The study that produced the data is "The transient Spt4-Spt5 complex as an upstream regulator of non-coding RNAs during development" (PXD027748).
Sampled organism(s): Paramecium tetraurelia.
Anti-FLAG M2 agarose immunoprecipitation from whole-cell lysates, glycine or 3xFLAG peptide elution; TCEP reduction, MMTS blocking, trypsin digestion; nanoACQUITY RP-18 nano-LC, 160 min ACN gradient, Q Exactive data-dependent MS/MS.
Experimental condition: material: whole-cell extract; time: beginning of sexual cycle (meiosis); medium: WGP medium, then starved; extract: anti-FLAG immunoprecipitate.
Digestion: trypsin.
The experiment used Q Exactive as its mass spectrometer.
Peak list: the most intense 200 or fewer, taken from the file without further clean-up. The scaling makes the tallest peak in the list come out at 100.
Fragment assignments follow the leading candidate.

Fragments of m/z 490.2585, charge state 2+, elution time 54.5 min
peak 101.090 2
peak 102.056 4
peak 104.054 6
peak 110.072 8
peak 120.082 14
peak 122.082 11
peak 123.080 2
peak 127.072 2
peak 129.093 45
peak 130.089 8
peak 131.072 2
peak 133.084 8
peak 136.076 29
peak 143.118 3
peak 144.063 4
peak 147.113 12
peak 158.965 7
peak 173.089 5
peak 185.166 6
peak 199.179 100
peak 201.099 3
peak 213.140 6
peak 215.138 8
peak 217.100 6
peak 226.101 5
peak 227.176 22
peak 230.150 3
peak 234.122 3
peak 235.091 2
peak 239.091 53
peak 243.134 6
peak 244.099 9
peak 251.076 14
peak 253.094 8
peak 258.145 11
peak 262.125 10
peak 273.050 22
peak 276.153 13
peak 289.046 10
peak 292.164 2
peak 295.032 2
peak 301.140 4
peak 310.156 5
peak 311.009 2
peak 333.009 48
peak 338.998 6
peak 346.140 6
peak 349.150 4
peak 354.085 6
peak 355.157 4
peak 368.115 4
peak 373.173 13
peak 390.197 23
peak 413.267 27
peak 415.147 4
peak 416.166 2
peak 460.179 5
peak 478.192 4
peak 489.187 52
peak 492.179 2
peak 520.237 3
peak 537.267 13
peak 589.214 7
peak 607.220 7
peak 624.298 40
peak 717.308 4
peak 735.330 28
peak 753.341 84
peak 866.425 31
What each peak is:
mz,ion
199.179,a2
753.341,y6
624.298,y5
866.425,y7
735.330,y6-18
390.197,y3
227.176,b2
120.082,F immonium
537.267,y4
373.173,y3-17
276.153,y2
147.113,y1
258.145,y2-18
130.089,y1-17
215.138,LE-28 internal
243.134,LE internal
102.056,E immonium
478.192,ESFN internal
349.150,SFN internal
520.237,y4-17
Leading candidate: LLESFNEK (very high, 99%)
Monoisotopic mass: 978.5022 Da
Taxon: Paramecium tetraurelia
Measured neutral mass: 978.502 Da
Residues the ladder does not order: none